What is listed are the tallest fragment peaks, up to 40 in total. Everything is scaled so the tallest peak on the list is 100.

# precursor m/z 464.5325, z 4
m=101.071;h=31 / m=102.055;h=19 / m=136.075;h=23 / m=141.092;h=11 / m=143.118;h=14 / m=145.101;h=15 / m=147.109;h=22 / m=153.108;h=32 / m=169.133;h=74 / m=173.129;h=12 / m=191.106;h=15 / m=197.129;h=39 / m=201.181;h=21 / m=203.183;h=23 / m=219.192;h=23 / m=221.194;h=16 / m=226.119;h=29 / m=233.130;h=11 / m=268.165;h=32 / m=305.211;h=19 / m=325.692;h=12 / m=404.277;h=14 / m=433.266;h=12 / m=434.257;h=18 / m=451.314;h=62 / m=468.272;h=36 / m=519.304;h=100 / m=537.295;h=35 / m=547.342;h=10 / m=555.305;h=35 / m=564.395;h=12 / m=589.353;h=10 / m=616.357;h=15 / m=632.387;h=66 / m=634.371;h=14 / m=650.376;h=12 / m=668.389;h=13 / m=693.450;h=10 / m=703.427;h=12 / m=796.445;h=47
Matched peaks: 451.314 y1 +K[+304.2054]; 564.395 y2 +L; 693.450 y3 +E; 468.272 b1 +[+304.2054]-Y; 555.305 b2 +S; 668.389 b3 +L; 796.445 b4 +Q; 537.295 b2-H2O; 650.376 b3-H2O; 268.165 int. PVA; 101.071 Q immonium; 102.055 E immonium; 136.075 Y immonium; 305.211 tag ion
Best hit: [+304.2054]-YSLQPVAVELK[+304.2054]
Reliability: secure, 99%
Could also be: none close
Calculated mass: 1854.1076 Da
Cleavages seen: 7 of 10
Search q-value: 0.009
From protein: Phosphoglycerate kinase (PGK1, A0A452E122)
Position in protein: 83-93
Organism: Capra hircus
Residues the ladder does not order: P5-V8

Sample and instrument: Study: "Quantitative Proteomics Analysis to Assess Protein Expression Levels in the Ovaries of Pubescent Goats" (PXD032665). Sample: Capra hircus. Sample conditions: strain: Anhui white goat; material: ovary; itraq mix: prepubertal and pubertal ovaries. The protein sample was treated with trypsin for digestion. Instrument used: Q Exactive HF.